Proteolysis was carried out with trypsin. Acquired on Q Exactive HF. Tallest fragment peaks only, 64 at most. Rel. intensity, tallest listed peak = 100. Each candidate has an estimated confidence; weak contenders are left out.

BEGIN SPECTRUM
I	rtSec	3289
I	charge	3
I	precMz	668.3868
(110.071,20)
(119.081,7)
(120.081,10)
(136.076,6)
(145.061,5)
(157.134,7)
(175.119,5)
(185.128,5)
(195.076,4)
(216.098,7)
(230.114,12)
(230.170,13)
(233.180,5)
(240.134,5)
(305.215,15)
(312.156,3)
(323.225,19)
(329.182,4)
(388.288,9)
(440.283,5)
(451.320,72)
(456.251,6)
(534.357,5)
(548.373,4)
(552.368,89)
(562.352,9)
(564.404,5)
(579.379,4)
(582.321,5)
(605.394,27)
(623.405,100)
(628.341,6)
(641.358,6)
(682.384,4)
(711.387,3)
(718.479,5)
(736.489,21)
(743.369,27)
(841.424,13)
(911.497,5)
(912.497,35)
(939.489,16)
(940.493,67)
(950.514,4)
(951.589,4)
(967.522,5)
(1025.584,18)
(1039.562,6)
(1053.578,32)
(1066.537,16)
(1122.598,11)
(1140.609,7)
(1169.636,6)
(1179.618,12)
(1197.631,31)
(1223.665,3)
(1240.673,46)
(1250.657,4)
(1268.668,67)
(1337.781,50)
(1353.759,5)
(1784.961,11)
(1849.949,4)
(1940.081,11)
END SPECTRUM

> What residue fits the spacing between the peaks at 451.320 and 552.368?
The peaks are 101.048 apart, matching threonine (T) with residue mass 101.048.

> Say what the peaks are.
y_1 +K[+304.2071] at 451.320 | y_2 +T at 552.368 | y_3 +A at 623.405 | y_4 +I at 736.489 | y_7 +SGA at 951.589 | b_2 +TQ at 230.114 | b_5 +ELR at 628.341 | b_6 +D at 743.369 | b_8 +PV at 939.489 | y_2-H2O at 534.357 | y_3-H2O at 605.394 | y_4-H2O at 718.479 | a_8 at 911.497 | int SGA at 216.098 | int DPV at 312.156 | int LSGA at 329.182 | cleaved tag at 305.215

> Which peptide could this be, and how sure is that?
TQELRDPVLSGAIATK[+304.2071]
Confidence: near certain, 99%
Close rivals: none

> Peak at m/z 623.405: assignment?
m/z 623.405 is assigned as y_3, that is, the last 3 residues (ATK), charge 1+.

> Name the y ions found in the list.
y1, y2, y3, y4 and y7.

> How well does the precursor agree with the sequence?
Theoretical m/z 668.3867; mass error +0.1 ppm.

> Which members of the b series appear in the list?
b2, b5, b6 and b8.